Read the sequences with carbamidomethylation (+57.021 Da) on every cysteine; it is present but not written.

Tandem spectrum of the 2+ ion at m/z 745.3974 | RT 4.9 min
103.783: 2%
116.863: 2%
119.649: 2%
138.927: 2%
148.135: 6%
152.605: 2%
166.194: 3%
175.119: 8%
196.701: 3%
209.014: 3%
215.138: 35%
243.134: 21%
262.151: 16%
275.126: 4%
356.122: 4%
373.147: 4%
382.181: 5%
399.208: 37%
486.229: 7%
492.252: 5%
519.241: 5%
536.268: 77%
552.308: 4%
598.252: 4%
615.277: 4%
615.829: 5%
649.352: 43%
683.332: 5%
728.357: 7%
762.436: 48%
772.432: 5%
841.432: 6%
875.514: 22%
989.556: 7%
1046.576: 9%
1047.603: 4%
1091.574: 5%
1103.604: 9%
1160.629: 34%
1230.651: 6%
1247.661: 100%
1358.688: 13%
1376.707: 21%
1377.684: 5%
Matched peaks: 175.12 -> y1 +R; 262.15 -> y2 +S; 399.21 -> y3 +H; 536.27 -> y4 +H; 649.35 -> y5 +I; 762.44 -> y6 +L; 875.51 -> y7 +I; 989.56 -> y8 +N; 1046.58 -> y9 +G; 1103.60 -> y10 +G; 552.31 -> y10++; 1160.63 -> y11 +G; 1247.66 -> y12 +S; 1376.71 -> y13 +E; 243.13 -> b2 +IE; 615.28 -> b7; 728.36 -> b8 +I; 841.43 -> b9 +L; 1091.57 -> b11 +IH; 382.18 -> y3-NH3; 519.24 -> y4-NH3; 1358.69 -> y13-H2O; 598.25 -> b7-NH3; 215.14 -> a2; 275.13 -> int. HH
First choice: IESGGGNILIHHSR
Estimated probability: 99%
Molecular formula: C63H104N22O20
Calculated monoisotopic mass: 1488.7797 Da
Bonds covered: 13 of 13
Precursor neutral mass: 1488.780 Da

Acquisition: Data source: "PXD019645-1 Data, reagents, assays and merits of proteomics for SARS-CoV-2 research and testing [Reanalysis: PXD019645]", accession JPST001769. Proteins were subjected to digestion with trypsin. Spectrometer: Orbitrap Fusion Lumos.